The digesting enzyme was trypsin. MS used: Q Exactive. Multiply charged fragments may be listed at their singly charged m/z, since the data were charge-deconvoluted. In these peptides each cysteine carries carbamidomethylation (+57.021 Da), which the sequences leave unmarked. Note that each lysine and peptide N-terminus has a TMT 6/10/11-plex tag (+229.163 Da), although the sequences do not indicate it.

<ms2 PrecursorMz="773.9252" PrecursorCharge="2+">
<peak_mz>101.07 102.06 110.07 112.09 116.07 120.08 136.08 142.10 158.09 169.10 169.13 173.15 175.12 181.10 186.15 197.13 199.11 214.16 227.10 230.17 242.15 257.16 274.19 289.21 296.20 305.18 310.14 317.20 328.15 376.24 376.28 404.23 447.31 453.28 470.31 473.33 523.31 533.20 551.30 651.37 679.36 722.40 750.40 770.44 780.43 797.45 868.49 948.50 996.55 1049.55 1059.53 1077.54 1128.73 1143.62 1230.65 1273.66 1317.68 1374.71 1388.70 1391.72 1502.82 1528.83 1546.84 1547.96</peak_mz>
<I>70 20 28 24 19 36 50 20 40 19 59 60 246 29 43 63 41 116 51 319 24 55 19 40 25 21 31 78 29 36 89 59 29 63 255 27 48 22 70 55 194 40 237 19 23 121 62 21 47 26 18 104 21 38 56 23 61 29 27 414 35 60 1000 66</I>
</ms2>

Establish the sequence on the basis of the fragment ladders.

The precursor m/z of 773.9252 at charge 2+ translates to a neutral mass of 1545.836 Da.

y-ion ladder, read starting at the C-terminus, from H2O plus a proton (19.018):
y1 175.12: +156.10 = R
y2 274.19: +99.07 = V
y4 470.31: +196.12 = a gap that fits P + V (order open)
y? 797.45: +327.14 = an unassigned stretch
y? 868.49: +71.04 = A
y? 996.55: +128.06 = Q
y? 1143.62: +147.07 = F
y? 1230.65: +87.03 = S
Remaining mass between the last y ion and MH+: 316.19 = S with the terminal +229.16

We read the b series from the N-terminus, starting from a proton (1.007):
b1 317.20: +316.19 = S with the terminal +229.16
b2 404.23: +87.03 = S
b3 551.30: +147.07 = F
b4 679.36: +128.06 = Q
b5 750.40: +71.04 = A
b7 948.50: +198.10 = a gap that fits P + T (order open)
b8 1077.54: +129.04 = E
b10 1273.66: +196.12 = a gap that fits P + V (order open)
Interval from the last b ion to the full peptide (MH+ less H2O): 255.17 = a gap that fits R + V (order open)

Result: SSFQA[198.10 Da]E[196.12 Da]VR, incomplete where a mass is shown.

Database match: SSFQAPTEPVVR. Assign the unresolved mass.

The gap of 198.10 is PT, calculated 198.100.
The gap of 196.12 is PV, calculated 196.121.
Total: 1545.835 Da calculated, 1545.836 Da from the precursor.

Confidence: very strong, 99%
Peak annotations: 101.07 (imm. Q); 102.06 (imm. E); 112.09 (imm. R-NH3); 120.08 (imm. F); 158.09 (y1-NH3+); 175.12 (y1+); 230.17 (tag ion); 257.16 (y2-NH3+); 274.19 (y2+); 289.21 (a1+); 296.20 (int PVV); 310.14 (int PTE-H2O); 317.20 (b1+); 328.15 (int PTE); 376.24 (a2+); 404.23 (b2+); 453.28 (y4-NH3+); 470.31 (y4+); 523.31 (a3+); 551.30 (b3+); 651.37 (a4+); 679.36 (b4+); 722.40 (a5+); 750.40 (b5+); 780.43 (y7-NH3+); 797.45 (y7+); 868.49 (y8+); 948.50 (b7+); 996.55 (y9+); 1049.55 (a8+); 1059.53 (b8-H2O+); 1077.54 (b8+); 1143.62 (y10+); 1230.65 (y11+); 1273.66 (b10+); 1546.84 (prec+)